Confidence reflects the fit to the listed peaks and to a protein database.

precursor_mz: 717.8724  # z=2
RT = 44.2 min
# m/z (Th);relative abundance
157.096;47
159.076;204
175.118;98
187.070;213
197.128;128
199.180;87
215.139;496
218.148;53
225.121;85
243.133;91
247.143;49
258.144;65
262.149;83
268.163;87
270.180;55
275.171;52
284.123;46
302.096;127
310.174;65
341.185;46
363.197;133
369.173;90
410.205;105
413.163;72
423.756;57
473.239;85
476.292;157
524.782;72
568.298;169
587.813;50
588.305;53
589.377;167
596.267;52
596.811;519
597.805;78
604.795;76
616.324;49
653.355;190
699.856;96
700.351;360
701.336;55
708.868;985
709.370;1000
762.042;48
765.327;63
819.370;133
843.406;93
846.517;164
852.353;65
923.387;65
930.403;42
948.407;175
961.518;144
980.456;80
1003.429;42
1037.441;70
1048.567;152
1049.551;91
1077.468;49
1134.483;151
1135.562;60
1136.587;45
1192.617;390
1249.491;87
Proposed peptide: EIGSSDKEILTSR
Estimated confidence: 99%
Modified residues: none | Molecular formula: C59H103N17O24 | Calculated monoisotopic mass: 1433.7362 Da | Intensity explained: 60% | Measured neutral mass: 1433.730 Da | Order not shown by the fragments: K7-E8
Peak annotations: [(709.370, "parent-NH3^2+"), (708.868, "parent-H2O^2+"), (596.811, "y11^2+"), (215.139, "a2"), (1192.617, "y11"), (653.355, "y12^2+"), (568.298, "y10^2+"), (589.377, "y5"), (846.517, "y7"), (476.292, "y4"), (1048.567, "y9"), (961.518, "y8"), (363.197, "y3"), (175.118, "y1"), (243.133, "b2"), (369.173, "b4-H2O"), (225.121, "b2-H2O"), (262.149, "y2"), (524.782, "y9^2+"), (258.144, "int KE"), (423.756, "y7^2+"), (588.305, "y11-NH3^2+"), (587.813, "y11-H2O^2+")]

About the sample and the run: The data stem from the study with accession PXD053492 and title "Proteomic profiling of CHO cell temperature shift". Organism of origin: Cricetulus griseus. Sample details: strain: CHO-K1 (monoclonal antibody producing); material: cells; medium: SFM-II; treatment: temperature shift to 31 °C. Cleaved with trypsin. Recorded with HCD fragmentation (instrument: Orbitrap Eclipse).